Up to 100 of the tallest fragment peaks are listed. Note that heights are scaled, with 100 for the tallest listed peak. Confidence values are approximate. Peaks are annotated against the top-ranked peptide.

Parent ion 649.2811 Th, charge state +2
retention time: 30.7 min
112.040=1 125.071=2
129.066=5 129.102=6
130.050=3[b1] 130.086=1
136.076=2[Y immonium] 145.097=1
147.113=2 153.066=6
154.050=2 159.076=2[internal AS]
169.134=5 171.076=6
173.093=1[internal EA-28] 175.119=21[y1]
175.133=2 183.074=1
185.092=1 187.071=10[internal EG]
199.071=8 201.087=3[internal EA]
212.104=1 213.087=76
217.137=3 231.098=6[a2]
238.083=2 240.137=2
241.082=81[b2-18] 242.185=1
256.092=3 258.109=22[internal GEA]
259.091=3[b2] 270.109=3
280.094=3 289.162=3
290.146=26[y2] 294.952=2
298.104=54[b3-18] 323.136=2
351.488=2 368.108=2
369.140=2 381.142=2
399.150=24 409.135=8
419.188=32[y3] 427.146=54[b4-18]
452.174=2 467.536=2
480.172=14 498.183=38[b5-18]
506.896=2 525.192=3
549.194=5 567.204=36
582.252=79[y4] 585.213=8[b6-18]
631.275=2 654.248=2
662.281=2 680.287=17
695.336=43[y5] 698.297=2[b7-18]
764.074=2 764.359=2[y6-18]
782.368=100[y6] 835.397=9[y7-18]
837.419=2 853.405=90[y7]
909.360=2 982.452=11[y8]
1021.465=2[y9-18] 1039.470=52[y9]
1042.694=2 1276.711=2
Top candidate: (+42.01)-SEGEASLYEDR [confident, 99%]
Mods: acetylation on the N-terminus
Calculated monoisotopic mass: 1296.5470 Da
Bonds covered: 10 of 10
Protein: Outer dynein arm-docking complex subunit 4 (ODAD4, Q96NG3)
Position in protein: 507-517
Measured neutral mass: 1296.548 Da
Order not fixed by the main ion series: none

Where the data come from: Origin (species): Homo sapiens. Digestion: trypsin. The fragments were produced by HCD.